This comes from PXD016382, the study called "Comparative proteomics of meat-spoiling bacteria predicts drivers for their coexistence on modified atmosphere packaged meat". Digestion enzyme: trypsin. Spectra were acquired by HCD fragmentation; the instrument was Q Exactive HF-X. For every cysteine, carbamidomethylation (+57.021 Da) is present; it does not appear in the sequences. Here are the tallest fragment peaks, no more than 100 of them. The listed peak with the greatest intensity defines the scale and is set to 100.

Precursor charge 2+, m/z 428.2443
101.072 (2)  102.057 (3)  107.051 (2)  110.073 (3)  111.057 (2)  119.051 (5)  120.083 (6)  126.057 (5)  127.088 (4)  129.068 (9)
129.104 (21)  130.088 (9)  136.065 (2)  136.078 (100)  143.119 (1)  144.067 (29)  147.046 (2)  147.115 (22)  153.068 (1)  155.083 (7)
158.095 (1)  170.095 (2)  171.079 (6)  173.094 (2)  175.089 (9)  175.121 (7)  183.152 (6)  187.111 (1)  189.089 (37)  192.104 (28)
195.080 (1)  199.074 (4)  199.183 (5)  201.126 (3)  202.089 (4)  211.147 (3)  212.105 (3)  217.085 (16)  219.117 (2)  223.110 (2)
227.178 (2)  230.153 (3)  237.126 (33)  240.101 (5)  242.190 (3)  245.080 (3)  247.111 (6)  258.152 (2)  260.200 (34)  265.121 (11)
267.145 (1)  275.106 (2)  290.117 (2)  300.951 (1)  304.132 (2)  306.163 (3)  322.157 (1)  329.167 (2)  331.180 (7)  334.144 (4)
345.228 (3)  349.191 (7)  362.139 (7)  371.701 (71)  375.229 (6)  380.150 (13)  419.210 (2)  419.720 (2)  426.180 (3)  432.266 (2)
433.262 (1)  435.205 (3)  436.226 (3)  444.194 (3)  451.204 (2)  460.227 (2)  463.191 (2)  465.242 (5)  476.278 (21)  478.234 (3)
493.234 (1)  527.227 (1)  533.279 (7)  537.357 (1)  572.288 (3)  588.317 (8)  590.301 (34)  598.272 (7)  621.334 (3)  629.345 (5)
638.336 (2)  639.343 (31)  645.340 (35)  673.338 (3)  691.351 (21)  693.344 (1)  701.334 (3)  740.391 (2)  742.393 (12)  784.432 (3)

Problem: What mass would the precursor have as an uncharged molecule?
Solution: Applying (m/z − 1.00728) × 2 yields 854.474 Da.

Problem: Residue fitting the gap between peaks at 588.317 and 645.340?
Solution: Delta = 57.023; match: glycine (G) (residue mass 57.021).

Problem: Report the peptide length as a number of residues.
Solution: It has 9 residues.

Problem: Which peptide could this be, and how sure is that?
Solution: LPGGGEGIR (0.95)

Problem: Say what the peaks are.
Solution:
m/z 102.057: imm E
m/z 158.095: y1-NH3
m/z 175.121: y1
m/z 183.152: a2
m/z 211.147: b2
m/z 345.228: y3
m/z 371.701: y8 2+
m/z 588.317: y6
m/z 645.340: y7
m/z 742.393: y8

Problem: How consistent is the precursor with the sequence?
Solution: The theoretical m/z is 428.2378, which gives an error of +15.2 ppm.